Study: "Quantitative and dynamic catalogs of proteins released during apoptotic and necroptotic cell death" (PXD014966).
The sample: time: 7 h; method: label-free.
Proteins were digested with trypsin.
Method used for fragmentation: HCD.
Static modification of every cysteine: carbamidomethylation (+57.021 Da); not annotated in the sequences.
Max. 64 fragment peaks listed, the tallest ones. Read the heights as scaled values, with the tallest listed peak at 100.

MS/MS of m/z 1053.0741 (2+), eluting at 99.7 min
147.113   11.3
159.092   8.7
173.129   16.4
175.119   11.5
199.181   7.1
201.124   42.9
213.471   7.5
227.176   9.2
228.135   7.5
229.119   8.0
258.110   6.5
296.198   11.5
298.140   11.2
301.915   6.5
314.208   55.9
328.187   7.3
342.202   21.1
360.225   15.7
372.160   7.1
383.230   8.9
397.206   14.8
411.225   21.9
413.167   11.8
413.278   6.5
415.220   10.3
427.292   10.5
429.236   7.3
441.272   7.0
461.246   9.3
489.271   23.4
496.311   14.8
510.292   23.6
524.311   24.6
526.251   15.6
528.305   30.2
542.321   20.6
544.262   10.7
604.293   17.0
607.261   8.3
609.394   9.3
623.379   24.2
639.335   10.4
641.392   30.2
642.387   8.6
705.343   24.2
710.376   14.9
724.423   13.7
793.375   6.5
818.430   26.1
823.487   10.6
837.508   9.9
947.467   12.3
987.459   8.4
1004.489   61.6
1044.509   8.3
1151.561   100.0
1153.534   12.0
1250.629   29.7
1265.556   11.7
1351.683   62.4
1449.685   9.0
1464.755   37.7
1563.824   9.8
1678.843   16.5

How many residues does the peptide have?
Length: 19 residues.

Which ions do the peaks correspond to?
y1 (147.113), y3 (360.225), y4 (489.271), y5 (604.293), y6 (705.343), y7 (818.430), y8 (947.467), y9 (1004.489), y10 (1151.561), y11 (1250.629), y12 (1351.683), y13 (1464.755), y14 (1563.824), y15 (1678.843), b2 (201.124), b3 (314.208), b4 (427.292), b5 (542.321), b6 (641.392), y9-NH3 (987.459), b3-H2O (296.198), b5-H2O (524.311), b6-H2O (623.379), b8-H2O (837.508), a2 (173.129), internal LL-CO (199.181), internal LL (227.176), internal ID (229.119), internal IDV (328.187), internal LID (342.202), internal VITV (413.278), internal DVIT (429.236), internal LIDV (441.272)

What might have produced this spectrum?
SLLIDVITVFGELTDENVK
Conf.: confident, 99%